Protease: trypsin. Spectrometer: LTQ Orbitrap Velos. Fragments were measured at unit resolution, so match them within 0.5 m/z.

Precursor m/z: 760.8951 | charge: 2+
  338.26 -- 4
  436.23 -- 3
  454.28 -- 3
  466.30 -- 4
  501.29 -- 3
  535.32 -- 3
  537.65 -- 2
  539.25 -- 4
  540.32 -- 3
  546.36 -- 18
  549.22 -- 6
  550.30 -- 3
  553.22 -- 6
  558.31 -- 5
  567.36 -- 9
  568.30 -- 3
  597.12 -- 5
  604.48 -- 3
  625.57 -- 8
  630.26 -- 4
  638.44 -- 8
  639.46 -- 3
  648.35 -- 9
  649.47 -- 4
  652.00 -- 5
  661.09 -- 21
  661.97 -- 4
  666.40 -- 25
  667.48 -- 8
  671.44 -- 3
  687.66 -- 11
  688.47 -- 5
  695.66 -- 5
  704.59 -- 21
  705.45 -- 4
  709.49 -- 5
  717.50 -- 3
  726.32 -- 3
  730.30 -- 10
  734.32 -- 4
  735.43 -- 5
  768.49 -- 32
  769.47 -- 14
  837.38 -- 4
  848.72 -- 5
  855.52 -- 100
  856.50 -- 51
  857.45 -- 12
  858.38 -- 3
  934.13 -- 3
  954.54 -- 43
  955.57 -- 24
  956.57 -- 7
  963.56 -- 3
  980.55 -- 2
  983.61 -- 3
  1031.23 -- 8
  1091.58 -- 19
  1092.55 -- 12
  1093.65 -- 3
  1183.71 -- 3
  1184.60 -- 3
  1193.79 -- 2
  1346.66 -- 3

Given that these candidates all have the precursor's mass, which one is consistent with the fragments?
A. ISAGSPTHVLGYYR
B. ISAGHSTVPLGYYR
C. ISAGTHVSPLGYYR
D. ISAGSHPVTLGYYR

Final answer: C, ISAGTHVSPLGYYR.

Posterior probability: 99%
Assigned peaks: {"338.26": "y2", "501.29": "y3", "539.25": "a6", "546.36": "y9²⁺", "558.31": "y4", "567.36": "b6", "568.30": "b6 isotope", "638.44": "a7", "648.35": "b7-H2O", "649.47": "b7-H2O isotope", "661.09": "y12²⁺", "666.40": "b7", "667.48": "b7 isotope", "671.44": "y5", "704.59": "y13²⁺", "735.43": "b8-H2O", "768.49": "y6", "769.47": "y6 isotope", "837.38": "y7-H2O", "855.52": "y7", "856.50": "y7 isotope", "954.54": "y8", "955.57": "y8 isotope", "963.56": "b10", "1091.58": "y9", "1092.55": "y9 isotope", "1183.71": "b12", "1184.60": "b12 isotope", "1346.66": "b13"}